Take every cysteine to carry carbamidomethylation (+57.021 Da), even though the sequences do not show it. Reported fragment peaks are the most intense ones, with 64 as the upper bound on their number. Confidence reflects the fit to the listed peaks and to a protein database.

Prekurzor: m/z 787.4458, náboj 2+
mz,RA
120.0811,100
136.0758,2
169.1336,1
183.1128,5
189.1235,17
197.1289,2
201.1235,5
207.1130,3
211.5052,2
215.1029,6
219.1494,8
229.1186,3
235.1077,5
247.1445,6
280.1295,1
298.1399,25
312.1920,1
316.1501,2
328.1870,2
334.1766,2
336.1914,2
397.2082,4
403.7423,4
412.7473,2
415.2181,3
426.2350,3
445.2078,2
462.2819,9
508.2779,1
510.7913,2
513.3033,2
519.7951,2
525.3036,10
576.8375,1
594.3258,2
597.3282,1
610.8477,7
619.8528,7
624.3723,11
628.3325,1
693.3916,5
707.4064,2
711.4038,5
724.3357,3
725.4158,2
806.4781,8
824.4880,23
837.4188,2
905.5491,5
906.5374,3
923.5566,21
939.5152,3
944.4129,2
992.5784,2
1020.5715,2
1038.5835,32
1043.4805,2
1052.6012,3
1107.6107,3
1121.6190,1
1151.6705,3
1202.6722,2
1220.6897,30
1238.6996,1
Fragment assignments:
mz,ion
120.0811,immonium F
169.1336,a2
183.1128,internal SL-18
189.1235,y2
197.1289,b2
201.1235,internal SL
207.1130,internal SF-28
215.1029,internal VD
219.1494,internal FV-28
229.1186,internal DL
235.1077,internal SF
247.1445,internal FV
298.1399,internal DLS-18
312.1920,internal PTI
316.1501,internal DLS
328.1870,internal LVD
334.1766,internal SFV
336.1914,y3
415.2181,internal SLVD
426.2350,internal PTIN
508.2779,b5-17
525.3036,b5
624.3723,b6
693.3916,b7-18
711.4038,b7
806.4781,b8-18
824.4880,b8
905.5491,b9-18
906.5374,b9-17
923.5566,b9
1020.5715,b10-18
1038.5835,b10
1151.6705,b11
1220.6897,b12-18
1238.6996,b12
Top candidate: VPTINVSLVDLSFVA 0.98
Modified residues: none
Formula: C73H120N16O22
Share of listed intensity explained: 82%
Bond coverage: 10 of 14
Measured neutral mass: 1572.877 Da
Order taken from the database: V1-P2, T3-N5, V14-A15

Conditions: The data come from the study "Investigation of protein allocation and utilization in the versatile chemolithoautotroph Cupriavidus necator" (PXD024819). The origin of the sample is Cupriavidus necator H16. enzyme=trypsin. Recorded with HCD fragmentation (instrument: Q Exactive HF).